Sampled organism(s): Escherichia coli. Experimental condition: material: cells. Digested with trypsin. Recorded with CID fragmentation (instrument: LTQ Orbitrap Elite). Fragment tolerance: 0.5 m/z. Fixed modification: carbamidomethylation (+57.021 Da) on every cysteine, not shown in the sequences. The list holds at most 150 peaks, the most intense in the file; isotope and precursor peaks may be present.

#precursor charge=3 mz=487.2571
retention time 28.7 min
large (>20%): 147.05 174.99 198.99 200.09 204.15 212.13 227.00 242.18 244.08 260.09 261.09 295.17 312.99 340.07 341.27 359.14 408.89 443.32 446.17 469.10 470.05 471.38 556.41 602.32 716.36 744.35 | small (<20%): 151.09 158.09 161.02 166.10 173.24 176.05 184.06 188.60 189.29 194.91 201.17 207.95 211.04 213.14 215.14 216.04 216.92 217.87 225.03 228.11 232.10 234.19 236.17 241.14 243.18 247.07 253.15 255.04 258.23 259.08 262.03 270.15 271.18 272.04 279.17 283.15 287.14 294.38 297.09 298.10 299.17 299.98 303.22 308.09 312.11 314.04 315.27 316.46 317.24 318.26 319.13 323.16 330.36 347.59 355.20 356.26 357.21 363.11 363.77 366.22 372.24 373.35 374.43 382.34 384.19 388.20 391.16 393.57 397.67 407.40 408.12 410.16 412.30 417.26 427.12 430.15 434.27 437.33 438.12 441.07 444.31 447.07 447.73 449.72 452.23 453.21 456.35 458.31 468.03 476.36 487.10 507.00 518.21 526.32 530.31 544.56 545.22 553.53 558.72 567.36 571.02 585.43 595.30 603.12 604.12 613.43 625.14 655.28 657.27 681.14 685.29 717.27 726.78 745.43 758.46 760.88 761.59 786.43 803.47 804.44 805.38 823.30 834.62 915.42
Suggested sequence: LRNGDTSNGVELGK [very strong, 99%]
Molecular formula: C59H102N20O23
Monoisotopic mass: 1458.7427 Da
Precursor mass error: +4.7 ppm
Matched intensity: 25%
Bonds covered: 11 of 13
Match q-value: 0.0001
Taxon: Escherichia coli
Order not shown by the fragments: L1-R2, G4-D5
Labelled peaks:
147.05	y1
204.15	y2
317.24	y3
446.17	y4
545.22	y5
602.32	y6
716.36	y7
359.14	y7++
803.47	y8
453.21	y9++
270.15	b2
384.19	b3
744.35	b7
430.15	b8++
915.42	b9
253.15	b2-NH3
366.22	b3-H2O
363.77	b7-H2O++
242.18	a2
657.27	b6 or b13++
447.07	y4 M+1
603.12	y6 M+1
717.27	y7 M+1
745.43	b7 M+1
804.44	y8 M+1